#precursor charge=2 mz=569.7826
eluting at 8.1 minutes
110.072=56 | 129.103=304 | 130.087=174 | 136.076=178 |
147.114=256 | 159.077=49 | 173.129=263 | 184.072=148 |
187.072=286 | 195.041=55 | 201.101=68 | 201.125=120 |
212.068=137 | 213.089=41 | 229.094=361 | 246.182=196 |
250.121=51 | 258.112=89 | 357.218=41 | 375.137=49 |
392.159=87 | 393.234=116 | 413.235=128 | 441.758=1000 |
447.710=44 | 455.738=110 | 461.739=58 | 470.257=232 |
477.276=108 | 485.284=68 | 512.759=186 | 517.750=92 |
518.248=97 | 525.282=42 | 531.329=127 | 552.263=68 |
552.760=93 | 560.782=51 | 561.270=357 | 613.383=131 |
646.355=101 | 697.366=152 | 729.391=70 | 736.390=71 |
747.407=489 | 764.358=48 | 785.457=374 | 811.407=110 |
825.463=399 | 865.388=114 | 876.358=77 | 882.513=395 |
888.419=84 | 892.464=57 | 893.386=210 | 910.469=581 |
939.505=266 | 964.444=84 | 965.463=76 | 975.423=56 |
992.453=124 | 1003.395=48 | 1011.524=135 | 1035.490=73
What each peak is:
y7: 910.469
y6: 747.407
b2: 229.094
parent-NH3 2+: 561.270
y1-H2O: 129.103
y1: 147.114
b7: 893.386
y2: 246.182
y8 2+: 512.759
imm(Y): 136.076
y1-NH3: 130.087
b2-NH3: 212.068
y4: 531.329
b8: 992.453
a7: 865.388
y7 2+: 455.738
y5: 646.355
b3: 392.159
b7-NH3: 876.358
y6-H2O: 729.391
a2: 201.101
y7-H2O: 892.464
b8-NH3: 975.423
parent-H2O 2+: 560.782
b3-NH3: 375.137
y3-H2O: 357.218
Peptide candidates:
#1 NNYTDREVK (near certain)
Formula: C47H75N15O18
Calculated mass: 1137.5415 Da
Share of listed intensity explained: 44%
Bond coverage: 7 of 8
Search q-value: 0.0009
Source protein: Diaminopimelate epimerase (dapF, A0A1M6BQT5)
Neutral mass: 1137.551 Da
Cleavage: one end was not made by the enzyme
Order not fixed by the main ion series: R6-E7

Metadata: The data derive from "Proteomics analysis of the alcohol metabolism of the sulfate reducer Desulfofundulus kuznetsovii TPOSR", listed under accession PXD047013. Origin (species): Desulfofundulus sp. TPOSR. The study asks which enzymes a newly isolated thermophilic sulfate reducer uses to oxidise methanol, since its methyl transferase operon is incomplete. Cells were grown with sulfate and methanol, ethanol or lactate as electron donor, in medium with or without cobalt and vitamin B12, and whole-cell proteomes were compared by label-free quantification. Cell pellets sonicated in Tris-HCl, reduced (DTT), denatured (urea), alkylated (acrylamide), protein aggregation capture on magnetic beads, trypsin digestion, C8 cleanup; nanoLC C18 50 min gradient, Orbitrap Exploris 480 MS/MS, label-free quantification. The sample: strain: TPOSR (DSM 110707); genome: GCF_011393055.1; material: cells; treatment: methanol (20 mM) as electron donor; time: mid-exponential phase. The peptides come from proteins digested with trypsin. Spectra were recorded on Orbitrap Exploris 480 using HCD fragmentation.